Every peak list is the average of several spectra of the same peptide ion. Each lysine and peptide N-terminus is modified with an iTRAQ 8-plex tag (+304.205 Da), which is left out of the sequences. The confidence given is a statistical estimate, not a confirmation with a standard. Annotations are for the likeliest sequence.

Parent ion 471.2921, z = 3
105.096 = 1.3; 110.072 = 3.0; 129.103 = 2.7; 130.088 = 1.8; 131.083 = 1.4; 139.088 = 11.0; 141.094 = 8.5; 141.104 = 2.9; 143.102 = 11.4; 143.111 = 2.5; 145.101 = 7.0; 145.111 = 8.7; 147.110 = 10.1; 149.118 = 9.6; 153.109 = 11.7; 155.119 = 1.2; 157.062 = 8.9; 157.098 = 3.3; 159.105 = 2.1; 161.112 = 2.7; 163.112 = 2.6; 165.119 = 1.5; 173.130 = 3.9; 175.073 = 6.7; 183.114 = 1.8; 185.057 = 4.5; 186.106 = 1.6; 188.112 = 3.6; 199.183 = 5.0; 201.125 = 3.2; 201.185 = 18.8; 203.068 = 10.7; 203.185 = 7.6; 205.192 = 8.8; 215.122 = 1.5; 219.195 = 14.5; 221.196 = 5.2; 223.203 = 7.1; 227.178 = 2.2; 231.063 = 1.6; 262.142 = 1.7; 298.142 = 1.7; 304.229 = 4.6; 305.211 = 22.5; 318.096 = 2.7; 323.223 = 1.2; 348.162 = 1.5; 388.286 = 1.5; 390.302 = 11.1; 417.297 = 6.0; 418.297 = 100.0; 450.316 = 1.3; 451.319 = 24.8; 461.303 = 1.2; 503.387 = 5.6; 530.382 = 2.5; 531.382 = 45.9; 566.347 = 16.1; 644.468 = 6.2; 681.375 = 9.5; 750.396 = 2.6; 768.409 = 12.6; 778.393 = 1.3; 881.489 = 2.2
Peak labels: 451.319 -> y(1), 566.347 -> y(2), 681.375 -> y(3), 768.409 -> y(4), 881.489 -> y(5), 418.297 -> b(1), 531.382 -> b(2), 644.468 -> b(3), 750.396 -> y(4)-H2O, 390.302 -> a(1), 503.387 -> a(2), 173.130 -> LS-CO internal, 175.073 -> SD-CO internal, 183.114 -> LS-H2O internal, 185.057 -> SD-H2O internal, 199.183 -> IL-CO internal, 201.125 -> LS internal, 203.068 -> SD internal, 227.178 -> IL internal, 231.063 -> DD internal, 318.096 -> SDD internal, 305.211 -> cleaved tag
Sequence: IILSDDK (confidence 99%)
Modifications: only the fixed ones
Formula: C49[13C]14H110N14[15N]2O19
Calculated monoisotopic mass: 1410.8544 Da
Backbone bonds with an ion: 6 of 6
Stretches of unproven order: none

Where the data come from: Species of origin: Escherichia coli. Ion dissociation was performed by HCD.